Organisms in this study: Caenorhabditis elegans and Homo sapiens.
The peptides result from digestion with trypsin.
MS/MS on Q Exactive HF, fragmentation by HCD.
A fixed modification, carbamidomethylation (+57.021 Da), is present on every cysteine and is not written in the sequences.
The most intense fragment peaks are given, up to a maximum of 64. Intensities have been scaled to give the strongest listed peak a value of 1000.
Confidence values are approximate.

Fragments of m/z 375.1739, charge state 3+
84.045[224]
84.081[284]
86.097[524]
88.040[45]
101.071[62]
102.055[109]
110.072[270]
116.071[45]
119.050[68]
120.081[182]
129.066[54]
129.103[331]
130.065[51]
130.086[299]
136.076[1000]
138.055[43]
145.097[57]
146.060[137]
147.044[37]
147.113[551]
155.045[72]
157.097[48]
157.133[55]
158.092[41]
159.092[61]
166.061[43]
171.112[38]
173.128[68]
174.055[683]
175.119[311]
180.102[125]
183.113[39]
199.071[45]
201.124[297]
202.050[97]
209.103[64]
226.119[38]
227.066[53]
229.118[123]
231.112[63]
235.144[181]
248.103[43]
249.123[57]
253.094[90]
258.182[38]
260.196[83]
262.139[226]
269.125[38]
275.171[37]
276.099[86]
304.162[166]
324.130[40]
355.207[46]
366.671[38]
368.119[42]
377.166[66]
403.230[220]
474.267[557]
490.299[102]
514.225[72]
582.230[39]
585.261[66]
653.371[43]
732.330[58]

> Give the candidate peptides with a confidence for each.
YVEFAHDDK
Est. probability: 99%

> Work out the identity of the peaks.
{"147.113": "y1", "262.139": "y2", "377.166": "y3", "514.225": "y4", "585.261": "y5", "732.330": "y6", "366.671": "y6^2+", "129.103": "y1-H2O", "130.086": "y1-NH3", "235.144": "a2", "324.130": "int(AHD)", "368.119": "int(HDD)", "84.045": "immonium E-H2O", "84.081": "immonium K-NH3", "88.040": "immonium D", "102.055": "immonium E", "110.072": "immonium H", "120.081": "immonium F", "136.076": "immonium Y"}

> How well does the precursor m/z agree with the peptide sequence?
The computed m/z is 375.1733; the error is therefore +1.5 ppm.

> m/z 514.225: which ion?
m/z 514.225 represents y4, namely the last 4 residues (HDDK), charge 1+.

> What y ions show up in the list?
y1, y2, y3, y4, y5 and y6.

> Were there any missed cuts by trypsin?
It has none.